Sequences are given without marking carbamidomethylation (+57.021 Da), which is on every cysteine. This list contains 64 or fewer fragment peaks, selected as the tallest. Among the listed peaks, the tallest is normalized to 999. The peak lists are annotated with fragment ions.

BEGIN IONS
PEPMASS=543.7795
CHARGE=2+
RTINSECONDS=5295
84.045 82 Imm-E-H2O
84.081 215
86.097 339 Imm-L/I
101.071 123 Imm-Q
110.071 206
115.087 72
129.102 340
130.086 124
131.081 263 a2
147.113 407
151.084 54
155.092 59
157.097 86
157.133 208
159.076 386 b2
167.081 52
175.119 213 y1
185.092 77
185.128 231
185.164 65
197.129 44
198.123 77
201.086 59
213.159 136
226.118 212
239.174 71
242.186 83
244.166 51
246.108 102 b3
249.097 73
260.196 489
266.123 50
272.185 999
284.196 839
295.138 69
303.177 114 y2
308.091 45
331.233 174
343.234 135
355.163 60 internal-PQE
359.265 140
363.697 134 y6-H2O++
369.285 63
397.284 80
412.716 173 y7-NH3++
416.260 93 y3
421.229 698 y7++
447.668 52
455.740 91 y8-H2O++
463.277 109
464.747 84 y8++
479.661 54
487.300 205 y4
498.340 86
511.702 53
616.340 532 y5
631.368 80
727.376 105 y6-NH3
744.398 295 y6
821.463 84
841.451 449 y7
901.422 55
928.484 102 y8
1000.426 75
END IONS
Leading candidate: SASPQEAIQR, probability 99%
Chemical formula: C44H75N15O17
Calculated mass: 1085.5465 Da
Precursor error: -1.9 ppm
Share of listed intensity explained: 41%
Bonds covered: 8 of 9
Organism: Danio rerio
Residues the ladder does not order: S1-A2

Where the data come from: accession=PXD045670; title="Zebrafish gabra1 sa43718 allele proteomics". Sample: Danio rerio. Conditions of this sample: material: whole brain homogenate. Digestion enzyme: trypsin. Spectra were acquired on Q Exactive.